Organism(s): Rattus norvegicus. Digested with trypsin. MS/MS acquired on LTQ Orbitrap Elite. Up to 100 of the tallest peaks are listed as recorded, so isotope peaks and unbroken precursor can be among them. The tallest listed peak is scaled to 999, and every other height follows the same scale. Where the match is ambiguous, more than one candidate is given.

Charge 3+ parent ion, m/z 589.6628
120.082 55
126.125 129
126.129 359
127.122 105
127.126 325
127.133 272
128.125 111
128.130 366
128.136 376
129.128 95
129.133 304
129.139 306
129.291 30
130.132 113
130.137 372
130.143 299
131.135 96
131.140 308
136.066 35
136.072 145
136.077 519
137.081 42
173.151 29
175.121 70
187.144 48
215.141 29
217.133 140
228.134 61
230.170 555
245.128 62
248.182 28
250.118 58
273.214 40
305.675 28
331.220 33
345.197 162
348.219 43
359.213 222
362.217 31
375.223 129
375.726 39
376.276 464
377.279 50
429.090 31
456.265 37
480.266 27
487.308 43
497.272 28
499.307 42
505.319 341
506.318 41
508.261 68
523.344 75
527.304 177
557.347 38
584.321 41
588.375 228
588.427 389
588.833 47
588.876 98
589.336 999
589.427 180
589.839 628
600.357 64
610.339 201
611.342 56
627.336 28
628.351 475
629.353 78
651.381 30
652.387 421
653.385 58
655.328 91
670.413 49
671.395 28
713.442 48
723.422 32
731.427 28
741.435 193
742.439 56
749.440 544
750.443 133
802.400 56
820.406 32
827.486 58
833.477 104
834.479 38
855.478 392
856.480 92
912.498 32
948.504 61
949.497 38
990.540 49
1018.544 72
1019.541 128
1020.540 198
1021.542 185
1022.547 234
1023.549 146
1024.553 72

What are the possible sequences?
(tmt)-EPATINYPFEK(tmt)
Estimated probability: 0.99

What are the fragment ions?
tag ion = 230.170, y4 = 749.440, imm Y = 136.077, b4 = 628.351, y1 = 376.276, y3 = 652.387, b6 = 855.478, reporter = 128.136, reporter = 130.137, reporter = 128.130, reporter = 126.129, y2 = 505.319, reporter = 127.126, reporter = 131.140, reporter = 129.139, reporter = 129.133, reporter = 130.143, reporter = 127.133, b1 = 359.213, b4-18 = 610.339, b5 = 741.435, b3 = 527.304, internal-PF-28 = 217.133, y4 iso1 = 750.443, reporter = 126.125, y4^2 = 375.223, reporter = 130.132, reporter = 128.125, reporter = 127.122, reporter = 131.135, reporter = 129.128, b6 iso1 = 856.480, b4 iso1 = 629.353, b7 = 1018.544, a4 = 600.357, internal-PF = 245.128, internal-IN = 228.134, y3 iso1 = 653.385, a6 = 827.486, b4-18 iso1 = 611.342, b5 iso1 = 742.439, imm F = 120.082, y1 iso1 = 377.279, a7 = 990.540, a5 = 713.442, internal-TI-28 = 187.144, y2-18 = 487.308, imm Y iso1 = 137.081, a3 = 499.307, y2 iso1 = 506.318, y4^2 iso1 = 375.726, b2 = 456.265, a1 = 331.220, b5-18 = 723.422, y5 = 912.498, internal-TI = 215.141, internal-PATIN = 497.272, y4-18 = 731.427

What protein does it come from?
NADH dehydrogenase [ubiquinone] iron-sulfur protein 8, mitochondrial (Ndufs8, A0A8I6AL00), residues 107 to 117.

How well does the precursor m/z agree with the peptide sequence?
Error +0.5 ppm vs. calculated m/z 589.6625.